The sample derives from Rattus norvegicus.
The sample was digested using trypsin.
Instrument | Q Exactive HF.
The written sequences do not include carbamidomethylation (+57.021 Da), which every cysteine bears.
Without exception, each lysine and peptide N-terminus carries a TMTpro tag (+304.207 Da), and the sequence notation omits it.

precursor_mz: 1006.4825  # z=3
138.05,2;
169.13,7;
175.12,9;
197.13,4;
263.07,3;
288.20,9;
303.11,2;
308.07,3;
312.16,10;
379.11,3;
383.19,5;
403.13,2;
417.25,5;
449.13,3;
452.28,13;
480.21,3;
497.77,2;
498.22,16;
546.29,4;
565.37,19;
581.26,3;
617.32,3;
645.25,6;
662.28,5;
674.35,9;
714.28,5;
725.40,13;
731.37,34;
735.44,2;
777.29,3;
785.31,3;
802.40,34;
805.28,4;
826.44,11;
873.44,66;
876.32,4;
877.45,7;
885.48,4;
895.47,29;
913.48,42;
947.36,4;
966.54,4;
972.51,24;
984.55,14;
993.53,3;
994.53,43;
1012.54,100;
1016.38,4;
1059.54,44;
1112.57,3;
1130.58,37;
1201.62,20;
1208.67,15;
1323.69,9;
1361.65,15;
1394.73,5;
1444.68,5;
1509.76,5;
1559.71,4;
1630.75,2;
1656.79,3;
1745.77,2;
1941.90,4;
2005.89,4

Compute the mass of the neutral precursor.
The calculation (m/z − 1.00728) × 3 returns 3016.426 Da.

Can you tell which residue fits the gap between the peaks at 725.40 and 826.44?
A gap of 101.04 fits threonine (T), residue mass 101.05.

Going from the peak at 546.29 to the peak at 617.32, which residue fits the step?
A residue mass of 71.04, that of alanine (A), matches the observed gap of 71.03.

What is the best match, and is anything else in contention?
FICTSVPVDADM(ox)CAASVAAGGAEELR, secure

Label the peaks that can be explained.
int. VP-CO = 169.13; y1 = 175.12; int. VP = 197.13; int. DM(ox) = 263.07; y2 = 288.20; int. CAA = 303.11; int. M(ox)C = 308.07; int. PVD = 312.16; int. M(ox)CA = 379.11; int. PVDA = 383.19; y3 = 417.25; int. DADM(ox) = 449.13; b1 = 452.28; int. PVDAD = 498.22; y4 = 546.29; b2 = 565.37; y5 = 617.32; int. PVDADM(ox) = 645.25; y6 = 674.35; b3 = 725.40; y7 = 731.37; y8 = 802.40; b4 = 826.44; y9 = 873.44; a5 = 885.48; b5-H2O = 895.47; b5 = 913.48; y10 = 972.51; a6 = 984.55; b6-H2O = 994.53; b6 = 1012.54; y11 = 1059.54; y12-H2O = 1112.57; y12 = 1130.58; y13 = 1201.62; b8 = 1208.67; b9 = 1323.69; y14 = 1361.65; b10 = 1394.73; y15-CH4SO = 1444.68; b11 = 1509.76; y16-CH4SO = 1559.71; y17-CH4SO = 1630.75; b12 = 1656.79; y18-CH4SO = 1745.77; y20-CH4SO = 1941.90; y20 = 2005.89

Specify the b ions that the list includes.
b1, b2, b3, b4, b5, b6, b8, b9, b10, b11 and b12.

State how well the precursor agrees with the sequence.
Since the calculated m/z is 1006.4828, the error works out to -0.3 ppm.

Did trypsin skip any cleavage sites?
Zero missed sites.